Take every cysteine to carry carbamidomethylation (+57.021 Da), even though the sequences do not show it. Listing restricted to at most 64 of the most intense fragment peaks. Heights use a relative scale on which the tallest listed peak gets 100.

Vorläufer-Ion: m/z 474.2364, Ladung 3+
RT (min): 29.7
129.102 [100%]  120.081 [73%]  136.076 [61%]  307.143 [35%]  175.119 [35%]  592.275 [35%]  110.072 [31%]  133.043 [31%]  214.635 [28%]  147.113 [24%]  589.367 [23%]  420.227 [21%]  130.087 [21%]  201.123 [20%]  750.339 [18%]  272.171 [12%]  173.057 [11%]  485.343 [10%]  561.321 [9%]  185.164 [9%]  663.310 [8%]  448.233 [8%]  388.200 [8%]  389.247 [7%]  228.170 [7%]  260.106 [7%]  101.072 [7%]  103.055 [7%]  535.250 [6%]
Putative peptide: VKVCPSSAGDLCK [99%]
Modified residues: only the fixed ones
Precursor mass error: +1.7 ppm
Share of listed intensity explained: 47%
Backbone bonds with an ion: 8 of 12
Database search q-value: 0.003
Species: Dreissena polymorpha
Annotated peaks: 147.11 = y1; 307.14 = y2; 420.23 = y3; 535.25 = y4; 592.28 = y5; 663.31 = y6; 750.34 = y7; 228.17 = b2; 129.10 = y1-H2O; 130.09 = y1-NH3; 388.20 = int(KVC); 133.04 = immonium C(cam)

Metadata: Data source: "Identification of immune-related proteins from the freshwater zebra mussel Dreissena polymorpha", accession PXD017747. Sampled organism(s): Dreissena polymorpha. Protein cleavage by trypsin. Acquisition instrument: Q Exactive HF.